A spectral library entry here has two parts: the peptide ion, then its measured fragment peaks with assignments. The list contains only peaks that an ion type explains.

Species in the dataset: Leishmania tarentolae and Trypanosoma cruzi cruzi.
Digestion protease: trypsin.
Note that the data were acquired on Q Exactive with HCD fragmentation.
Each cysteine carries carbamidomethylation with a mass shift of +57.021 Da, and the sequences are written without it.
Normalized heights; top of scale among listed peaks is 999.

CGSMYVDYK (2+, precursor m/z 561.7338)
84.081 303 imm(K-NH3)
101.108 33 imm(K)
104.053 151 imm(M)
127.050 456 int. GS-H2O
129.102 453 y1-H2O
130.086 243 y1-NH3
133.043 716 a1
136.076 404 imm(Y)
145.061 38 int. GS
147.113 525 y1
190.065 258 a2
191.085 43 int. SM-CO
218.059 427 b2
219.080 43 int. SM
235.144 44 int. YV-CO
263.138 46 int. YV
267.115 47 int. MY-CO
276.102 27 int. GSM
277.096 28 a3
287.081 176 b3-H2O
292.165 78 y2-H2O
295.110 71 int. MY
305.091 513 b3
310.176 999 y2
378.165 130 int. YVD
382.141 79 int. SMY
418.118 78 b4-H2O
425.203 356 y3
436.132 47 b4
439.162 41 int. GSMY
509.205 32 int. MYVD
524.270 176 y4
581.186 28 b5-H2O
687.335 381 y5
795.273 45 b7-H2O
818.375 147 y6
905.408 186 y7
962.426 123 y8
Probability: 0.99